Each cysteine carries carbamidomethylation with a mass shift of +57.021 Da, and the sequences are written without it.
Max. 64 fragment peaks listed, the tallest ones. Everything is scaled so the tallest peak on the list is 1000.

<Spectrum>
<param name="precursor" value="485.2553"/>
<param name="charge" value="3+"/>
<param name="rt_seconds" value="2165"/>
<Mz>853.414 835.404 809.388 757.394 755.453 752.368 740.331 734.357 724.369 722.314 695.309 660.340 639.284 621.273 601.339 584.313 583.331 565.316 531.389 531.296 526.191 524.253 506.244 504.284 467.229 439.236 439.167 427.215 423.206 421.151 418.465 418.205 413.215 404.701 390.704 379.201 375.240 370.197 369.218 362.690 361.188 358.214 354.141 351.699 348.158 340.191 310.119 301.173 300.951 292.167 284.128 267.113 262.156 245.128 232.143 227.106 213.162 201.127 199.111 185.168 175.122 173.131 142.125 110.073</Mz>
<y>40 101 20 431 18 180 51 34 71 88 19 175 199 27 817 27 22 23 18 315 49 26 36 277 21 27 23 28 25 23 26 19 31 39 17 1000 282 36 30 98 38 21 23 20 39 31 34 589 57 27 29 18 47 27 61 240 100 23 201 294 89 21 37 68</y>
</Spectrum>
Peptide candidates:
1. LSEHGDLTPEISR, 99%
PTMs: none
Formula: C61H100N18O23
Mass error: +15.9 ppm
Bond coverage: 10 of 12
Assignments: y1 175.122, y2 262.156, y3 375.240, y4 504.284, y5 601.339, y5 2+ 301.173, y6 2+ 351.699, b2 201.127, b4 467.229, b5 524.253, b6 639.284, b7 752.368, b8 853.414, b8 2+ 427.215, y2-NH3 245.128, y3-NH3 358.214, y5-H2O 583.331, y5-NH3 584.313, y5-H2O 2+ 292.167, b5-H2O 506.244, b6-H2O 621.273, b7-H2O 734.357, b8-H2O 835.404, b8-H2O 2+ 418.205, a2 173.131, a4 439.236, a7 724.369, TP internal 199.111, PE internal 227.106, EH internal 267.113, HGD internal 310.119, PEI internal 340.191, HGDL internal 423.206, immonium H 110.073

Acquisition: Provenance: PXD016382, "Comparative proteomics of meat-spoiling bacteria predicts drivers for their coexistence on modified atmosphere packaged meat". Conditions of this sample: material: bacterial cells; medium: meat simulation medium; time: exponential growth phase. Protease for the digest: trypsin. Instrument: Q Exactive HF-X (fragmentation by HCD).